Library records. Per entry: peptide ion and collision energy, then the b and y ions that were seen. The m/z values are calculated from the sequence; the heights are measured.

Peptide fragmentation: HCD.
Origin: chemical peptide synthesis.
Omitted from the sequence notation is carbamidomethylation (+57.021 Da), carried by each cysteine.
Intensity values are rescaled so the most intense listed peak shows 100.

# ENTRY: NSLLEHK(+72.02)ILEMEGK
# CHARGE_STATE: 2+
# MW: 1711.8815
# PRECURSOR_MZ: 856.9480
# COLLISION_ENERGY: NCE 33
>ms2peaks
1. 147.113 / 6 y1
2. 202.082 / 2 b2
3. 204.134 / 1 y2
4. 315.166 / 5 b3
5. 410.218 / 2 y7++
6. 428.250 / 3 b4
7. 694.352 / 34 b6
8. 1007.552 / 97 b8
9. 1120.636 / 100 b9

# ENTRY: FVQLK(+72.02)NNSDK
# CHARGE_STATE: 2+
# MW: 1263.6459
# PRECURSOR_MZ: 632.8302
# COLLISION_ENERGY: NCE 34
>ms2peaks
1. 147.113 / 19 y1
2. 247.144 / 48 b2
3. 262.140 / 13 y2
4. 349.172 / 21 y3
5. 375.203 / 42 b3
6. 389.190 / 6 y6++
7. 445.733 / 2 y7++
8. 463.215 / 28 y4
9. 488.287 / 5 b4
10. 509.762 / 6 y8++
11. 577.258 / 83 y5
12. 777.374 / 96 y6
13. 890.458 / 100 y7
14. 1018.516 / 81 y8
15. 1117.585 / 9 y9

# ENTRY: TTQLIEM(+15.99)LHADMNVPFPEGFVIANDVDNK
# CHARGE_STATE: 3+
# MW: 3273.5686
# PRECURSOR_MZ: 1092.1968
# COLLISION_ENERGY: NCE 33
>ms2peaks
1. 147.113 / 46 y1
2. 261.156 / 49 y2
3. 331.161 / 55 b3
4. 376.183 / 27 y3
5. 444.245 / 40 b4
6. 700.831 / 14 b12++
7. 704.321 / 46 y6
8. 709.352 / 75 y13++
9. 775.358 / 95 y7
10. 888.442 / 88 y8
11. 987.511 / 51 y9
12. 1083.550 / 17 b9
13. 1134.579 / 15 y10
14. 1191.600 / 59 y11
15. 1269.614 / 24 b11
16. 1320.643 / 38 y12
17. 1400.655 / 29 b12
18. 1400.670 / 29 b25++
19. 1417.696 / 100 y13
20. 1514.698 / 38 b13
21. 1564.739 / 16 b28++
22. 1564.764 / 16 y14
23. 1613.766 / 60 b14
24. 1661.817 / 56 y15

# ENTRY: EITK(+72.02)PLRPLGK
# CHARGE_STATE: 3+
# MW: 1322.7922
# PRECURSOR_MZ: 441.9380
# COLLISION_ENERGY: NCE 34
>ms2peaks
1. 147.113 / 8 y1
2. 204.134 / 9 y2
3. 243.134 / 2 b2
4. 285.690 / 2 y5++
5. 317.218 / 2 y3
6. 342.232 / 2 y6++
7. 390.758 / 59 y7++
8. 414.271 / 8 y4
9. 490.816 / 14 y8++
10. 541.340 / 2 y9++
11. 570.372 / 10 y5
12. 683.456 / 17 y6
13. 780.509 / 100 y7
14. 980.625 / 1 y8

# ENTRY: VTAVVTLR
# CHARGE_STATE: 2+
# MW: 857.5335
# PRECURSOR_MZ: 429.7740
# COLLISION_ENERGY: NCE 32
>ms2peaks
1. 175.119 / 29 y1
2. 201.123 / 38 b2
3. 244.663 / 2 y4++
4. 288.203 / 6 y2
5. 294.197 / 3 y5++
6. 371.229 / 7 b4
7. 389.251 / 21 y3
8. 488.319 / 54 y4
9. 587.388 / 38 y5
10. 658.425 / 100 y6
11. 759.472 / 35 y7

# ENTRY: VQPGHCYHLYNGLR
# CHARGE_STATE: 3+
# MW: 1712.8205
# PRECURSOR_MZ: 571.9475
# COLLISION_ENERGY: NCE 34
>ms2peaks
1. 175.119 / 34 y1
2. 228.134 / 34 b2
3. 288.203 / 3 y2
4. 345.224 / 5 y3
5. 436.741 / 6 y7++
6. 459.267 / 14 y4
7. 598.287 / 17 y9++
8. 622.331 / 43 y5
9. 666.817 / 40 y10++
10. 679.298 / 2 b6
11. 695.328 / 28 y11++
12. 735.415 / 37 y6
13. 743.854 / 100 y12++
14. 872.474 / 40 y7
15. 1035.537 / 39 y8
16. 1195.568 / 42 y9
17. 1332.627 / 2 y10
18. 1389.648 / 2 y11

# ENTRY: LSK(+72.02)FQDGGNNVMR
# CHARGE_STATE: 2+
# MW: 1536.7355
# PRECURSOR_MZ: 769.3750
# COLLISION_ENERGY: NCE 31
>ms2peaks
1. 175.119 / 66 y1
2. 201.123 / 7 b2
3. 306.159 / 28 y2
4. 396.200 / 1 b6++
5. 401.239 / 37 b3
6. 405.228 / 5 y3
7. 495.725 / 6 y9++
8. 519.271 / 10 y4
9. 548.308 / 12 b4
10. 569.259 / 1 y10++
11. 633.314 / 8 y5
12. 676.366 / 4 b5
13. 682.319 / 2 b12++
14. 690.335 / 8 y6
15. 712.833 / 11 y12++
16. 747.357 / 69 y7
17. 791.393 / 3 b6
18. 862.384 / 75 y8
19. 905.436 / 4 b8
20. 990.442 / 92 y9
21. 1133.522 / 1 b10
22. 1137.511 / 100 y10
23. 1337.627 / 5 y11
24. 1424.659 / 7 y12

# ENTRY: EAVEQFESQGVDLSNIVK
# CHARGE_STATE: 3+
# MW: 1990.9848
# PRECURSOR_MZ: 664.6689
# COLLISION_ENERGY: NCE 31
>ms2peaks
1. 147.113 / 69 y1
2. 201.087 / 79 b2
3. 246.181 / 32 y2
4. 300.155 / 28 b3
5. 337.216 / 3 y6++
6. 359.265 / 10 y3
7. 429.198 / 36 b4
8. 473.308 / 12 y4
9. 536.803 / 3 y10++
10. 557.257 / 24 b5
11. 560.340 / 37 y5
12. 673.424 / 33 y6
13. 704.325 / 16 b6
14. 782.404 / 4 y14++
15. 788.451 / 100 y7
16. 833.368 / 14 b7
17. 887.520 / 25 y8
18. 920.400 / 1 b8
19. 944.541 / 65 y9
20. 1048.458 / 1 b9
21. 1072.600 / 1 y10
22. 1105.480 / 7 b10
23. 1159.632 / 5 y11
24. 1432.659 / 3 b13
25. 1435.743 / 3 y13

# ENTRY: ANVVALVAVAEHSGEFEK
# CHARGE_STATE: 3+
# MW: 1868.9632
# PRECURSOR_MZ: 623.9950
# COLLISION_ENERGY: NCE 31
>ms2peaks
1. 186.087 / 100 b2
2. 212.116 / 6 y3++
3. 276.155 / 12 y2
4. 276.637 / 1 y4++
5. 285.156 / 45 b3
6. 455.261 / 4 b5
7. 481.714 / 2 y8++
8. 517.233 / 9 y9++
9. 552.266 / 12 y4
10. 566.767 / 6 y10++
11. 568.345 / 2 b6
12. 602.286 / 12 y11++
13. 609.288 / 7 y5
14. 651.820 / 13 y12++
15. 667.414 / 1 b7
16. 696.320 / 18 y6
17. 708.362 / 3 y13++
18. 743.880 / 14 y14++
19. 793.415 / 7 y15++
20. 962.421 / 6 y8
21. 1033.458 / 32 y9
22. 1132.527 / 12 y10
23. 1203.564 / 20 y11
24. 1302.632 / 8 y12

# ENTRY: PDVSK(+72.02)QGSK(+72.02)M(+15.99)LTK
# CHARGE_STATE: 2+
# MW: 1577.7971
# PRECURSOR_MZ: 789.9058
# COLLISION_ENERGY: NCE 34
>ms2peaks
1. 147.113 / 56 y1
2. 248.160 / 100 y2
3. 312.155 / 6 b3
4. 361.245 / 97 y3
5. 399.187 / 5 b4
6. 599.304 / 12 b5
7. 871.416 / 10 b8
8. 1071.532 / 15 b9

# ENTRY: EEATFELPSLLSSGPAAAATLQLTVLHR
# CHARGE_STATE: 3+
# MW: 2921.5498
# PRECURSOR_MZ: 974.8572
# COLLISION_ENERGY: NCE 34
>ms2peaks
1. 175.119 / 38 y1
2. 259.092 / 62 b2
3. 312.178 / 27 y2
4. 330.130 / 25 b3
5. 425.262 / 43 y3
6. 524.330 / 21 y4
7. 578.246 / 10 b5
8. 625.378 / 43 y5
9. 647.385 / 3 y12++
10. 707.288 / 10 b6
11. 731.430 / 6 y14++
12. 738.462 / 30 y6
13. 759.941 / 7 y15++
14. 820.372 / 7 b7
15. 846.973 / 8 y17++
16. 866.521 / 55 y7
17. 903.515 / 3 y18++
18. 979.605 / 34 y8
19. 1003.573 / 3 y20++
20. 1052.100 / 55 y21++
21. 1080.652 / 59 y9
22. 1108.642 / 7 y22++
23. 1151.690 / 72 y10
24. 1222.727 / 100 y11
25. 1293.764 / 46 y12
26. 1364.801 / 13 y13
27. 1461.854 / 83 y14
28. 1518.875 / 64 y15
29. 1605.907 / 48 y16
30. 1692.939 / 70 y17
31. 1806.023 / 15 y18

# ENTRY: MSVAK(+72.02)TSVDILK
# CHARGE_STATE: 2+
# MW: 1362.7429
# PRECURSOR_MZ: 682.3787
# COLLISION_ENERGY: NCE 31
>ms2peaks
1. 147.113 / 67 y1
2. 219.080 / 34 b2
3. 260.197 / 32 y2
4. 318.148 / 22 b3
5. 373.281 / 7 y3
6. 388.232 / 1 y7++
7. 389.185 / 19 b4
8. 389.194 / 19 b7++
9. 488.308 / 30 y4
10. 523.808 / 14 y9++
11. 573.342 / 16 y10++
12. 587.376 / 14 y5
13. 589.301 / 8 b5
14. 609.326 / 5 b11++
15. 674.408 / 55 y6
16. 775.456 / 100 y7
17. 777.381 / 18 b7
18. 876.450 / 7 b8
19. 975.572 / 37 y8
20. 1046.609 / 59 y9
21. 1104.561 / 1 b10
22. 1145.678 / 16 y10
23. 1232.710 / 14 y11

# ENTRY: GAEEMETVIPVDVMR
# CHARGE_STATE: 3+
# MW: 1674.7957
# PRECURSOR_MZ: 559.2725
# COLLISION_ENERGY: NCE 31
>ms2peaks
1. 129.066 / 12 b2
2. 175.119 / 15 y1
3. 258.108 / 5 b3
4. 306.159 / 3 y2
5. 310.165 / 1 y5++
6. 358.692 / 25 y6++
7. 387.151 / 3 b4
8. 405.228 / 12 y3
9. 515.292 / 1 y9++
10. 518.192 / 4 b5
11. 520.255 / 22 y4
12. 579.813 / 1 y10++
13. 619.323 / 13 y5
14. 647.234 / 4 b6
15. 716.376 / 100 y6
16. 748.282 / 6 b7
17. 774.376 / 1 y13++
18. 829.460 / 10 y7
19. 847.350 / 5 b8
20. 928.528 / 2 y8
21. 960.434 / 3 b9
22. 1029.576 / 2 y9

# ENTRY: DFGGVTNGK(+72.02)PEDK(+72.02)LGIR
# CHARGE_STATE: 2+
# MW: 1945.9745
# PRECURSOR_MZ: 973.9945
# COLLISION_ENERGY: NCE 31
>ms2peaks
1. 175.119 / 63 y1
2. 263.103 / 13 b2
3. 288.203 / 5 y2
4. 320.124 / 10 b3
5. 345.224 / 37 y3
6. 377.146 / 35 b4
7. 458.309 / 2 y4
8. 476.214 / 29 b5
9. 523.251 / 6 b10++
10. 577.262 / 9 b6
11. 658.425 / 10 y5
12. 685.867 / 5 y11++
13. 691.305 / 1 b7
14. 736.391 / 1 y12++
15. 748.326 / 7 b8
16. 773.452 / 5 y6
17. 814.436 / 2 y14++
18. 830.397 / 4 b15++
19. 886.939 / 2 b16++
20. 902.494 / 1 y7
21. 999.547 / 100 y8
22. 1174.537 / 9 b11
23. 1199.663 / 7 y9
24. 1256.684 / 13 y10
25. 1370.727 / 13 y11
26. 1471.775 / 9 y12
27. 1659.786 / 2 b15